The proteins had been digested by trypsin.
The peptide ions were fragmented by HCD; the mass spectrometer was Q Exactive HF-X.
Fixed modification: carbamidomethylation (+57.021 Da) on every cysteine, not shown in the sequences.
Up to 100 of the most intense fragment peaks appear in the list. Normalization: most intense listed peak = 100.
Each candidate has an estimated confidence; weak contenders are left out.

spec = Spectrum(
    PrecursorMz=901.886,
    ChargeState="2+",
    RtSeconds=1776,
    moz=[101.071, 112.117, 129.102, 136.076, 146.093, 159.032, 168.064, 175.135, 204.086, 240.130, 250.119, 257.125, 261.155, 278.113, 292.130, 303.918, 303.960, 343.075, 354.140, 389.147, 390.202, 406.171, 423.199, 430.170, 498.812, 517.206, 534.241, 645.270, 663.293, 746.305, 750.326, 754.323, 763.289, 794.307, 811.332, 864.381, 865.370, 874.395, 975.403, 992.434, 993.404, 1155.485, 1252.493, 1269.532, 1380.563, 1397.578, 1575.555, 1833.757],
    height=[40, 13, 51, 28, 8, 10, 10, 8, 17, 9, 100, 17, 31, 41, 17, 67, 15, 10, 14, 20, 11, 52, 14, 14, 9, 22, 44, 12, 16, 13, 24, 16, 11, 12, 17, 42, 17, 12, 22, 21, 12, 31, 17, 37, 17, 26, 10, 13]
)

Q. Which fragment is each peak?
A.
261.16  y2
390.20  y3
534.24  y5
663.29  y6
750.33  y7
864.38  y8
992.43  y9
1155.49  y10
1397.58  y12
278.11  b2
406.17  b3
811.33  b6
1269.53  b10
975.40  y9-NH3
1380.56  y12-NH3
754.32  y13-H2O++
389.15  b3-NH3
517.21  b4-NH3
794.31  b6-NH3
1252.49  b10-NH3
250.12  a2
257.13  int QQ
292.13  int YQ
101.07  imm(Q)
136.08  imm(Y)

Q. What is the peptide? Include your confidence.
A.
1. NYQQNYQNSESGEKN, 99%

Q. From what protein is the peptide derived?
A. Y-box-binding protein 1 (Ybx1, P62960), residues 155 to 169.

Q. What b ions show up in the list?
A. b2, b3, b6 and b10.

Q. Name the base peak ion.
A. m/z 250.119 corresponds to a2, i.e. the first 2 residues (NY), charge 1+, minus CO.